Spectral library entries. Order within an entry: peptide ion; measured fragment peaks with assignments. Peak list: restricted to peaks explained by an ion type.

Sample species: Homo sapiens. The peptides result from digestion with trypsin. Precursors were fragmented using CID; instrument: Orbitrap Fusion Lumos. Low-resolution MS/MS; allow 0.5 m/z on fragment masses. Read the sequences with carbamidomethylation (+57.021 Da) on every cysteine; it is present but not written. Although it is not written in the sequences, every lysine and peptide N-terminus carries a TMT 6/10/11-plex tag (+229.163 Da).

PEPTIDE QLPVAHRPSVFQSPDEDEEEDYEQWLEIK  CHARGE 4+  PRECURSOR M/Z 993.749
376.37 <5687>(y1+) 377.38 <1040>(y1+ iso1) 489.46 <6079>(y2+) 490.43 <1403>(y2+ iso1)
600.54 <1260>(y3-H2O+) 618.52 <10000>(y3+) 619.47 <3633>(y3+ iso1) 731.65 <9886>(y4+ or b11++)
795.70 <1247>(b12++) 917.72 <4756>(y5+) 918.75 <2946>(y5+ iso1) 1045.82 <1696>(y6+)
1046.78 <1126>(y6+ iso1) 1156.76 <1932>(y7-H2O+) 1174.79 <1248>(y7+) 1260.99 <1802>(b20++)
Estimated confidence: secure

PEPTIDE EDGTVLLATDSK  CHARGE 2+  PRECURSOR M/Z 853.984
331.25 <391>(a1+) 359.28 <991>(b1+) 376.37 <1093>(y1+) 463.37 <9478>(y2+)
474.31 <5547>(b2+) 531.36 <532>(b3+) 578.42 <1254>(y3+) 604.42 <541>(a4+)
614.38 <309>(b4-H2O+) 632.38 <1914>(b4+) 679.47 <2886>(y4+) 703.45 <708>(a5+)
713.48 <677>(b5-H2O+) 731.49 <4294>(b5+) 750.54 <4609>(y5+) 816.62 <534>(a6+)
844.84 <6250>(precursor-H2O++) 863.56 <2263>(y6+) 957.64 <4812>(b7+) 958.55 <299>(b7+ iso1)
976.73 <4202>(y7+) 1028.72 <2998>(b8+) 1075.81 <1555>(y8+) 1076.92 <274>(y8+ iso1)
1111.75 <276>(b9-H2O+) 1129.75 <790>(b9+) 1176.85 <575>(y9+) 1215.83 <408>(y10-H2O+)
1226.74 <840>(b10-H2O+) 1233.86 <7393>(y10+) 1234.85 <571>(y10+ iso1) 1244.74 <10000>(b10+)
1245.76 <439>(b10+ iso1) 1330.89 <446>(y11-H2O+) 1348.83 <1530>(y11+) 1349.85 <505>(y11+ iso1)
Estimated confidence: secure

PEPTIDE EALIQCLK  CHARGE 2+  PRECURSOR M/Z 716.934
331.24 <1514>(a1+) 359.26 <4155>(b1+) 376.35 <4072>(y1+) 402.33 <952>(a2+)
430.26 <5249>(b2+) 489.45 <2477>(y2+) 515.44 <1564>(a3+) 543.41 <10000>(b3+)
628.53 <911>(a4+) 638.51 <622>(b4-H2O+) 649.47 <6372>(y3+) 656.47 <8765>(b4+)
657.49 <544>(b4+ iso1) 708.26 <3936>(precursor-H2O++) 759.53 <988>(y4-H2O+) 760.48 <2062>(y4-NH3+)
777.51 <9868>(y4+) 778.36 <525>(y4+ iso1) 784.51 <4575>(b5+) 785.45 <418>(b5+ iso1)
890.60 <8457>(y5+) 944.57 <2566>(b6+) 1003.70 <4534>(y6+) 1057.68 <2917>(b7+)
1074.73 <6152>(y7+) 1075.72 <986>(y7+ iso1)
Estimated confidence: secure

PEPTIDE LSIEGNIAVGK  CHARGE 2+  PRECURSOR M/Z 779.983
315.31 <1355>(a1+) 343.26 <3774>(b1+) 376.32 <1597>(y1+) 412.37 <681>(b2-H2O+)
430.35 <3980>(b2+) 433.36 <8726>(y2+) 525.42 <1056>(b3-H2O+) 532.39 <4957>(y3+)
543.44 <3393>(b3+) 603.47 <8705>(y4+) 644.53 <1097>(a4+) 672.49 <9012>(b4+)
716.56 <2938>(y5+) 729.50 <1872>(b5+) 771.28 <8899>(precursor-H2O++) 830.59 <1658>(y6+)
843.56 <5763>(b6+) 887.59 <10000>(y7+) 928.62 <1031>(a7+) 956.63 <6872>(b7+)
998.66 <1088>(y8-H2O+) 1016.73 <8488>(y8+) 1027.68 <7946>(b8+) 1126.78 <8635>(b9+)
1129.75 <2983>(y9+) 1183.76 <1826>(b10+) 1216.83 <9515>(y10+)
Estimated confidence: secure

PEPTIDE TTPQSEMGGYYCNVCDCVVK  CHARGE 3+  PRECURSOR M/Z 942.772
376.32 <3789>(y1+) 377.18 <529>(y1+ iso1) 432.28 <789>(b2+) 475.37 <3311>(y2+)
476.39 <885>(y2+ iso1) 505.34 <465>(y6++) 559.94 <912>(b9++) 574.43 <712>(y3+)
641.53 <1157>(b10++) 657.42 <684>(b4+) 692.14 <1146>(y9++) 723.19 <948>(b11++)
734.55 <625>(y4+) 773.63 <1740>(y10++) 849.52 <1107>(y5+) 850.47 <439>(y5+ iso1)
855.21 <620>(y11++) 873.51 <959>(b6+) 909.80 <10000>(b14++) 1004.59 <1700>(b7+)
1005.58 <657>(b7+ iso1) 1009.56 <4604>(y6+) 1010.59 <2161>(y6+ iso1) 1061.54 <535>(b8+)
1118.56 <1464>(b9+) 1119.53 <759>(b9+ iso1) 1126.68 <4143>(b17++) 1222.73 <827>(y8+)
1223.69 <571>(y8+ iso1) 1226.42 <5791>(b19++) 1281.66 <3582>(b10+) 1282.68 <3044>(b10+ iso1)
1382.70 <803>(y9+) 1383.68 <794>(y9+ iso1) 1444.72 <1147>(b11+) 1604.73 <514>(b12+)
1605.72 <532>(b12+ iso1) 1817.76 <546>(b14+)
Estimated confidence: secure